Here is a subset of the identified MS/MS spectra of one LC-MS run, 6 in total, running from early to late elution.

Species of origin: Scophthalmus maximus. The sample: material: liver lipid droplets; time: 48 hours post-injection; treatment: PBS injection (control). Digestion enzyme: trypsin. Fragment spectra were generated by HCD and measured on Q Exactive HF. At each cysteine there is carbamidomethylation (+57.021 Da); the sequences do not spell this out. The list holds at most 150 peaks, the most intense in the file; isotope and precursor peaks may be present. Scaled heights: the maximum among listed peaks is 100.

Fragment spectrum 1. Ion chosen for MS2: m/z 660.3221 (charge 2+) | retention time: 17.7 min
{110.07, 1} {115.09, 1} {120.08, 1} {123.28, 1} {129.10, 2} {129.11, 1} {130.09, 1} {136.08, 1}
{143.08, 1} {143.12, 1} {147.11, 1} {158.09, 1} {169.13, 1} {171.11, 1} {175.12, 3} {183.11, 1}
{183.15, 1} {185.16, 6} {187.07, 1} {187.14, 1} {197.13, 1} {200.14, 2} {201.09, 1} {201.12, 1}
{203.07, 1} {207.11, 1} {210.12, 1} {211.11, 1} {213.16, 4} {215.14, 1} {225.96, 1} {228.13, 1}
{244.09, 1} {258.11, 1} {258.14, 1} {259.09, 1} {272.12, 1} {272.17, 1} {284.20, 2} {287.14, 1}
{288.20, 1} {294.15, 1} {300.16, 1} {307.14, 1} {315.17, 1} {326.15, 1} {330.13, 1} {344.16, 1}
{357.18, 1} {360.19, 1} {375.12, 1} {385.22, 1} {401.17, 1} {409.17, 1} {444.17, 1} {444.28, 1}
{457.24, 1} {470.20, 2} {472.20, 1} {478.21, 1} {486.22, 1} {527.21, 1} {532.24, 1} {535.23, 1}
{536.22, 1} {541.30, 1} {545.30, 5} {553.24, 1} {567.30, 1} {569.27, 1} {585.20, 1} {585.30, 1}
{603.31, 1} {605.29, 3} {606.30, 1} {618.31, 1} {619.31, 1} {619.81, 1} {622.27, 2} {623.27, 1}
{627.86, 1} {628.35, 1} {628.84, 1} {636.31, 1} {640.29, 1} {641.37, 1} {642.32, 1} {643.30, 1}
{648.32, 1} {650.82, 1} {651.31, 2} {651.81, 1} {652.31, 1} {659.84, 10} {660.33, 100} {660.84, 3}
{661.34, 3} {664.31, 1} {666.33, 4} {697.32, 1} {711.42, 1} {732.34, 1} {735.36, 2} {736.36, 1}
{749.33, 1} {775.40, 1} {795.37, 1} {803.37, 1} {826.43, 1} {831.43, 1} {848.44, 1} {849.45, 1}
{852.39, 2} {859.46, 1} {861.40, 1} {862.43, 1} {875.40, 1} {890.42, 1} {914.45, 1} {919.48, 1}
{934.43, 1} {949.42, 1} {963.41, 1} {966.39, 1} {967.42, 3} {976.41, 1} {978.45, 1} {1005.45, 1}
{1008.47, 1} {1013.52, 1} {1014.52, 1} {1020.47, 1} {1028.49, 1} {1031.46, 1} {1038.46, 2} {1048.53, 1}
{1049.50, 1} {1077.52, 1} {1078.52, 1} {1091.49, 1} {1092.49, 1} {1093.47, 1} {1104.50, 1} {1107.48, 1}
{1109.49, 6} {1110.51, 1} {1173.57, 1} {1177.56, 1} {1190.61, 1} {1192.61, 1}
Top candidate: AAEEALLSGSEDK - 0.99
Error: +3.3 ppm | Stretches of unproven order: S10-D12
Peak annotations:
  147.11 y1 +K
  478.21 y4 +SED
  535.23 y5 +G
  622.27 y6 +S
  735.36 y7 +L
  848.44 y8 +L
  919.48 y9 +A
  1177.56 y11 +EE
  143.08 b2 +AA
  272.12 b3 +E
  401.17 b4 +E
  472.20 b5 +A
  129.10 y1-H2O
  130.09 y1-NH3
  115.09 a2
  651.31 parent-H2O²⁺
  623.27 y6 M+1
  651.81 parent-H2O²⁺ M+1
  652.31 parent-H2O²⁺ M+2
  736.36 y7 M+1

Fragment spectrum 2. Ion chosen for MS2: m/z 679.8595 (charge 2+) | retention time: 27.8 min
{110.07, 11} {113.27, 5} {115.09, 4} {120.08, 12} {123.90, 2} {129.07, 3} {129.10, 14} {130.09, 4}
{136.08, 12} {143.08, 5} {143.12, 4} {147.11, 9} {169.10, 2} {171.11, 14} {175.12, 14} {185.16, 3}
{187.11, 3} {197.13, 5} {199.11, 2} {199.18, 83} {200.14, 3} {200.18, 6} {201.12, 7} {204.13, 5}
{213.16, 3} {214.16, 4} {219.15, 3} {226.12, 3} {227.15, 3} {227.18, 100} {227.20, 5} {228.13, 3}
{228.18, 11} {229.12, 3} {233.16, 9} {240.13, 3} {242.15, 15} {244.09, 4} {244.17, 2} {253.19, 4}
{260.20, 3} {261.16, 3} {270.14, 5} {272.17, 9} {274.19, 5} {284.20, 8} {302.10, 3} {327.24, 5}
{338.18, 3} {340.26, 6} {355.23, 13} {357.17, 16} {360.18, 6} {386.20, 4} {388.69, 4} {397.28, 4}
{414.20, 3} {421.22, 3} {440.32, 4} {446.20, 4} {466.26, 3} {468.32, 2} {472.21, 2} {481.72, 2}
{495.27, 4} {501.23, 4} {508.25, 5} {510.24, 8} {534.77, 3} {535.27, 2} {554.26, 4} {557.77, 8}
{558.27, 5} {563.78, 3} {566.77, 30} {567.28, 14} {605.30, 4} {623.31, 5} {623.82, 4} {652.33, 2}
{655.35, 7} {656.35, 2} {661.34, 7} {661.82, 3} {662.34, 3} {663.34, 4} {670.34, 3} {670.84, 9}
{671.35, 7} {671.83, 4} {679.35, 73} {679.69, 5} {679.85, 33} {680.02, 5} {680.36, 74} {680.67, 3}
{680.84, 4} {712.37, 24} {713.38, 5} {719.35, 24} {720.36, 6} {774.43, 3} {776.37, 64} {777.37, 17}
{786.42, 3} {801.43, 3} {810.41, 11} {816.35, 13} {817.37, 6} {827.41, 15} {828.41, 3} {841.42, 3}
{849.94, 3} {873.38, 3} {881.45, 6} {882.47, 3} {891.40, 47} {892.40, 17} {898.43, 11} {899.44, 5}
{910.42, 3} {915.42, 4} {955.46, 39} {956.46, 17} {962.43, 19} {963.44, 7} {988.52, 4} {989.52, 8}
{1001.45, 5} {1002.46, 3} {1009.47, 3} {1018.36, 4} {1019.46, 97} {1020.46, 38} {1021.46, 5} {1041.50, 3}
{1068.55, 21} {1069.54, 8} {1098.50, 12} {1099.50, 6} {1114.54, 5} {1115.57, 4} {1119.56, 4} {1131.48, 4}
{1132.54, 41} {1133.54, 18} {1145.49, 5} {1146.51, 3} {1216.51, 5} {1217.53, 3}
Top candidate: LLIGADGPNSM[+15.9949]VR - 0.99
Error: +1.5 ppm | Stretches of unproven order: P8-N9
Peak annotations:
  175.12 y1 +R
  274.19 y2 +V
  421.22 y3 +M[+15.9949]
  508.25 y4 +S
  719.35 y6 +PN
  360.18 y6²⁺
  776.37 y7 +G
  388.69 y7²⁺
  891.40 y8 +D
  446.20 y8²⁺
  962.43 y9 +A
  481.72 y9²⁺
  1019.46 y10 +G
  510.24 y10²⁺
  1132.54 y11 +I
  566.77 y11²⁺
  623.31 y12²⁺ +L
  227.18 b2 +LL
  340.26 b3 +I
  397.28 b4 +G
  468.32 b5 +A
  655.35 y6-CH4SO
  712.37 y7-CH4SO
  873.38 y8-H2O
  414.20 y8-CH4SO²⁺
  898.43 y9-CH4SO
  955.46 y10-CH4SO
  1001.45 y10-H2O
  501.23 y10-H2O²⁺
  1068.55 y11-CH4SO
  1114.54 y11-H2O
  534.77 y11-CH4SO²⁺
  557.77 y11-H2O²⁺
  558.27 y11-NH3²⁺
  199.18 a2
  440.32 a5
  129.07 internal-GA
  143.12 internal-IG-CO
  171.11 internal-IG
  242.15 internal-IGA
  244.09 internal-GAD
  284.20 internal-LIG
  355.23 internal-LIGA
  357.17 internal-IGAD
  200.18 a2 M+1
  228.18 b2 M+1
  567.28 y11²⁺ M+1
  623.82 y12²⁺ M+1
  656.35 y6-CH4SO M+1
  713.38 y7-CH4SO M+1
  720.36 y6 M+1
  777.37 y7 M+1
  892.40 y8 M+1
  899.44 y9-CH4SO M+1
  956.46 y10-CH4SO M+1
  963.44 y9 M+1
  1002.46 y10-H2O M+1
  1020.46 y10 M+1
  1021.46 y10 M+2
  1069.54 y11-CH4SO M+1
  1133.54 y11 M+1

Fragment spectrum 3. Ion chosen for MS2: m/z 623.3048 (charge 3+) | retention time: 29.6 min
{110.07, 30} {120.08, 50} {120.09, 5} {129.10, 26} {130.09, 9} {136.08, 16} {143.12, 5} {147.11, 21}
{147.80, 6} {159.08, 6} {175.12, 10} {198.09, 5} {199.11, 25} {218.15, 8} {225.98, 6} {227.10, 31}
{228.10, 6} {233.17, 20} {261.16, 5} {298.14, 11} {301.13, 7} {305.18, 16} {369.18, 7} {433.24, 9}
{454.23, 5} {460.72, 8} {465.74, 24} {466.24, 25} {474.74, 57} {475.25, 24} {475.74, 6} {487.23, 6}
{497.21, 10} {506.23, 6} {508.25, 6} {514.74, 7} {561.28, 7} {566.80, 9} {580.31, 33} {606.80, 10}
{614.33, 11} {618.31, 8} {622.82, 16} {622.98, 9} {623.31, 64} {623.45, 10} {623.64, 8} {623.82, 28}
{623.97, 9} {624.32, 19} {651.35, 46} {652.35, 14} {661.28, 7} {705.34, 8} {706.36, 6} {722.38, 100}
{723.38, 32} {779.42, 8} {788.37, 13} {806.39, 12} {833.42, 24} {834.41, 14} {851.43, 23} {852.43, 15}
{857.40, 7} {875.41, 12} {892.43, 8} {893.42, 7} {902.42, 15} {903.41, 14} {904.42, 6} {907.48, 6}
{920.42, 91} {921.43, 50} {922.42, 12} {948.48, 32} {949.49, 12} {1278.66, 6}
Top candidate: FLYHGSTNPEAAFQSAK - 0.99
Error: +1.3 ppm | Stretches of unproven order: F1-L2, Y3-H4
Peak annotations:
  147.11 y1 +K
  218.15 y2 +A
  305.18 y3 +S
  433.24 y4 +Q
  580.31 y5 +F
  651.35 y6 +A
  722.38 y7 +A
  851.43 y8 +E
  948.48 y9 +P
  474.74 y9²⁺
  261.16 b2 +FL
  561.28 b4 +YH
  618.31 b5 +G
  705.34 b6 +S
  806.39 b7 +T
  920.42 b8 +N
  460.72 b8²⁺
  129.10 y1-H2O
  130.09 y1-NH3
  833.42 y8-H2O
  465.74 y9-H2O²⁺
  466.24 y9-NH3²⁺
  788.37 b7-H2O
  902.42 b8-H2O
  903.41 b8-NH3
  233.17 a2
  892.43 a8
  159.08 internal-SA
  199.11 internal-PE-CO
  227.10 internal-PE
  298.14 internal-PEA
  301.13 internal-YH
  110.07 immonium H
  120.08 immonium F
  136.08 immonium Y
  475.25 y9²⁺ M+1
  475.74 y9²⁺ M+2
  652.35 y6 M+1
  723.38 y7 M+1
  852.43 y8 M+1
  921.43 b8 M+1
  922.42 b8 M+2
  949.49 y9 M+1

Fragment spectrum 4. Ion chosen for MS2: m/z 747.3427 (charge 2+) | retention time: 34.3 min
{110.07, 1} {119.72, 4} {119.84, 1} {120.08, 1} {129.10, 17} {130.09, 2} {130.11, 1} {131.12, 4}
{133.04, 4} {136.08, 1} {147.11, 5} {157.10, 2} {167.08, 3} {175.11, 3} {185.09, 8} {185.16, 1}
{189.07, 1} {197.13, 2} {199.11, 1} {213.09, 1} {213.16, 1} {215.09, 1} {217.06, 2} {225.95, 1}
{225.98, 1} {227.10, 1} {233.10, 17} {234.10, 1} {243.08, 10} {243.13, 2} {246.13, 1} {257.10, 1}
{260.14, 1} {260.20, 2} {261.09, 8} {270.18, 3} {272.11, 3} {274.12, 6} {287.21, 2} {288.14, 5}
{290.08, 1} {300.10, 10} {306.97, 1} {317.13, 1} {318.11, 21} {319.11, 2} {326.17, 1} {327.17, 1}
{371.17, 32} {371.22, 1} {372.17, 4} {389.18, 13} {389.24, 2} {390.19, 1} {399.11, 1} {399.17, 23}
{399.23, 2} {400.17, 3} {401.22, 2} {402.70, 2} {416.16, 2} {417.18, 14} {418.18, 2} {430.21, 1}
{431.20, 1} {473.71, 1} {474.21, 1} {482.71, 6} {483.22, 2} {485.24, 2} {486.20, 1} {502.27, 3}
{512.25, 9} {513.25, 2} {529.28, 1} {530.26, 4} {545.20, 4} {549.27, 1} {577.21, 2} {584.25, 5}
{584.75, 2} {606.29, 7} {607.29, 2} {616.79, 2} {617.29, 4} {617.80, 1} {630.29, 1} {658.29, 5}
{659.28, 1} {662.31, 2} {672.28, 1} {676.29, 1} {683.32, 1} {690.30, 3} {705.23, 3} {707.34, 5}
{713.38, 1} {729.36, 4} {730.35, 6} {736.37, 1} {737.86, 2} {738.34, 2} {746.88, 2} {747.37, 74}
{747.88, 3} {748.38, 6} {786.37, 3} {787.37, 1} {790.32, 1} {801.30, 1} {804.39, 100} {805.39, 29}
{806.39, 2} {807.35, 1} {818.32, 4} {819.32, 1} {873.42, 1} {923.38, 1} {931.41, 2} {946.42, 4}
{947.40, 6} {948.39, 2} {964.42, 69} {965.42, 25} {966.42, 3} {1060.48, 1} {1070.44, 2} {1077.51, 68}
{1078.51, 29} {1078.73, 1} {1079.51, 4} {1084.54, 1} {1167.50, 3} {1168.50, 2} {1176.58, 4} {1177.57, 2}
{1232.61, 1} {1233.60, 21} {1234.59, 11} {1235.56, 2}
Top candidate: EMGVLCPTGCELK - 0.99
Error: -1.0 ppm | Stretches of unproven order: E1-M2
Peak annotations:
  147.11 y1 +K
  260.20 y2 +L
  389.24 y3 +E
  549.27 y4 +C
  606.29 y5 +G
  707.34 y6 +T
  804.39 y7 +P
  402.70 y7²⁺
  964.42 y8 +C
  482.71 y8²⁺
  1077.51 y9 +L
  1176.58 y10 +V
  1233.60 y11 +G
  261.09 b2 +EM
  318.11 b3 +G
  417.18 b4 +V
  530.26 b5 +L
  690.30 b6 +C
  129.10 y1-H2O
  130.09 y1-NH3
  786.37 y7-H2O
  787.37 y7-NH3
  946.42 y8-H2O
  947.40 y8-NH3
  473.71 y8-H2O²⁺
  1060.48 y9-NH3
  243.08 b2-H2O
  300.10 b3-H2O
  399.17 b4-H2O
  512.25 b5-H2O
  672.28 b6-H2O
  233.10 a2
  389.18 a4
  502.27 a5
  738.34 parent-H2O²⁺
  157.10 internal-GV
  185.16 internal-VL-CO
  189.07 internal-MG
  199.11 internal-PT
  213.16 internal-VL
  246.13 internal-LC-CO
  270.18 internal-GVL
  274.12 internal-LC
  288.14 internal-MGV
  290.08 internal-CE
  371.17 internal-LCP
  401.22 internal-MGVL
  416.16 internal-CPTG
  430.21 internal-GVLC
  545.20 internal-PTGCE
  658.29 internal-PTGCEL
  133.04 immonium C(cam)
  130.11 y1-H2O M+1
  234.10 a2 M+1
  319.11 b3 M+1
  390.19 a4 M+1
  400.17 b4-H2O M+1
  418.18 b4 M+1
  474.21 y8-H2O²⁺ M+1
  483.22 y8²⁺ M+1
  513.25 b5-H2O M+1
  607.29 y5 M+1
  805.39 y7 M+1
  806.39 y7 M+2
  965.42 y8 M+1
  966.42 y8 M+2
  1078.51 y9 M+1
  1079.51 y9 M+2
  1234.59 y11 M+1

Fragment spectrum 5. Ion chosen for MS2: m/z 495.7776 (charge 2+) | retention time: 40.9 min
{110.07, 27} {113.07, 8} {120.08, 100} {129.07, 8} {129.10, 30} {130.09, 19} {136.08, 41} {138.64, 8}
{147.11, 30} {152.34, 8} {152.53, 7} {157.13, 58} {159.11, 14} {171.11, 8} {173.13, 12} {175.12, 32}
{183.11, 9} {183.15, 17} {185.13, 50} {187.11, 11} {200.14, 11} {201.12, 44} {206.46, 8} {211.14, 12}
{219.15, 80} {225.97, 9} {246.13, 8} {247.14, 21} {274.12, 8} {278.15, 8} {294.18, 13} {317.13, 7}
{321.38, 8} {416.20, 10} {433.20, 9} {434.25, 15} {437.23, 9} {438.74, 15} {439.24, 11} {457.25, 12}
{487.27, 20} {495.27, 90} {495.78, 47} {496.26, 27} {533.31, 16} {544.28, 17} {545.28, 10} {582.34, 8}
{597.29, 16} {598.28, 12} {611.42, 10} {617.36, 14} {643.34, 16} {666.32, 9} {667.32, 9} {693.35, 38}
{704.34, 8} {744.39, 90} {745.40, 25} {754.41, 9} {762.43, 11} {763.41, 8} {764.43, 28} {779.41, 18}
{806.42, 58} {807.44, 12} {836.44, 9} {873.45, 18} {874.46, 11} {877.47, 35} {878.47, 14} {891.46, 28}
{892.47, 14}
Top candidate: LALCVGVMK - 0.99
Error: +0.5 ppm | Stretches of unproven order: G6-V7
Peak annotations:
  147.11 y1 +K
  278.15 y2 +M
  434.25 y4 +GV
  533.31 y5 +V
  693.35 y6 +C
  806.42 y7 +L
  877.47 y8 +A
  185.13 b2 +LA
  129.10 y1-H2O
  130.09 y1-NH3
  157.13 a2
  495.78 parent²⁺
  317.13 internal-CVG
  416.20 internal-CVGV
  878.47 y8 M+1

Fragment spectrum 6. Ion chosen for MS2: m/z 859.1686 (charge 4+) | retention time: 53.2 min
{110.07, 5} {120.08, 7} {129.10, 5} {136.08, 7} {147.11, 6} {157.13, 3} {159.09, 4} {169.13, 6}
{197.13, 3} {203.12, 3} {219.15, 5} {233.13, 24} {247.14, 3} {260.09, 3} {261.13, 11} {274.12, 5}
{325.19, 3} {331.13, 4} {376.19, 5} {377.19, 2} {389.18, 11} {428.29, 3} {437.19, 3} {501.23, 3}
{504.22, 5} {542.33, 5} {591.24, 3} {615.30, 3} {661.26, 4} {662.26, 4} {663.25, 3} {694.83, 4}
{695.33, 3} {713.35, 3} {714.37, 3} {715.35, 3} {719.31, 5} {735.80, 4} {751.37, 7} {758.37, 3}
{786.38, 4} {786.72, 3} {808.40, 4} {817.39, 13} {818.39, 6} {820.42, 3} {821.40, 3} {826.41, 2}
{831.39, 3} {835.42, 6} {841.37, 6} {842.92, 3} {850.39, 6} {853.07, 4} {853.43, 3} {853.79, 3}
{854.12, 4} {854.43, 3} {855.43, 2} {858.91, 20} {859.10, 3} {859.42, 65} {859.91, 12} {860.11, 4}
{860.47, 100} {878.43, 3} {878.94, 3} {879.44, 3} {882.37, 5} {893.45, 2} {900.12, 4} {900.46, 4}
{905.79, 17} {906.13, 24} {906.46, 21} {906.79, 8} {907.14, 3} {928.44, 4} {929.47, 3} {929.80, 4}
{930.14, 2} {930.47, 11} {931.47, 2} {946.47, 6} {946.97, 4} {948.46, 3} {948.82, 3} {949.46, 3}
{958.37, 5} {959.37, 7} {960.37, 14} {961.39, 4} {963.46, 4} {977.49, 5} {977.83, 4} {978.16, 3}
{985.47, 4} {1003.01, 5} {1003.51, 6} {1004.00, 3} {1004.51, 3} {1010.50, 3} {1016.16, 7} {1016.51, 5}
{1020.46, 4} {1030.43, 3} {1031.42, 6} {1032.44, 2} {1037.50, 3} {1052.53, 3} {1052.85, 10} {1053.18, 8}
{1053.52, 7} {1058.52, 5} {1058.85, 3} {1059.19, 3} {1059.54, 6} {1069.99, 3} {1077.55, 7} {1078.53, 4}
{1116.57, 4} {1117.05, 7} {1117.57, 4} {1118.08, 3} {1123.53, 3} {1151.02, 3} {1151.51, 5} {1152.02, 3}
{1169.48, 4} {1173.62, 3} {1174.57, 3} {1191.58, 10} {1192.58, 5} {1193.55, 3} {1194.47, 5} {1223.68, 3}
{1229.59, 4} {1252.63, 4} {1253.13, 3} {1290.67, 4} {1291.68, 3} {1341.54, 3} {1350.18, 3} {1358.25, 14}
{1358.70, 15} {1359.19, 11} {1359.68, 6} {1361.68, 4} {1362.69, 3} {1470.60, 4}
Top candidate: M[+15.9949]LQDSGAPDGTLNIIHGQHAAVNFICDNPAIK - 0.99
Error: -3.0 ppm | Stretches of unproven order: M1-L2, P8-L12, H16-A20, C26-D27, P29-I31
Peak annotations:
  147.11 y1 +K
  428.29 y4 +PAI
  542.33 y5 +N
  817.39 y7 +CD
  930.47 y8 +I
  1077.55 y9 +F
  1191.58 y10 +N
  1290.67 y11 +V
  1361.68 y12 +A
  946.47 y17²⁺
  1003.01 y18²⁺ +I
  1059.54 y19²⁺ +I
  1116.57 y20²⁺ +N
  905.79 y25³⁺
  929.47 y26³⁺ +A
  948.46 y27³⁺ +G
  977.49 y28³⁺ +S
  1058.52 y30³⁺ +QD
  261.13 b2 +M[+15.9949]L
  389.18 b3 +Q
  504.22 b4 +D
  591.24 b5 +S
  719.31 b7 +GA
  715.35 b21³⁺
  786.38 b23³⁺ +VN
  1252.63 b24²⁺ +F
  129.10 y1-H2O
  1174.57 y10-NH3
  197.13 b2-CH4SO
  325.19 b3-CH4SO
  831.39 b16-H2O²⁺
  233.13 a2
  260.09 internal-DSG
  331.13 internal-QDS
  110.07 immonium H
  120.08 immonium F
  786.72 b23³⁺ M+1
  818.39 y7 M+1
  906.13 y25³⁺ M+1
  906.46 y25³⁺ M+2
  906.79 y25³⁺ M+3
  929.80 y26³⁺ M+1
  930.14 y26³⁺ M+2
  931.47 y8 M+1
  946.97 y17²⁺ M+1
  1003.51 y18²⁺ M+1
  1004.00 y18²⁺ M+2
  1004.51 y18²⁺ M+3
  1058.85 y30³⁺ M+1
  1059.19 y30³⁺ M+2
  1192.58 y10 M+1
  1253.13 b24²⁺ M+1
  1291.68 y11 M+1
  1362.69 y12 M+1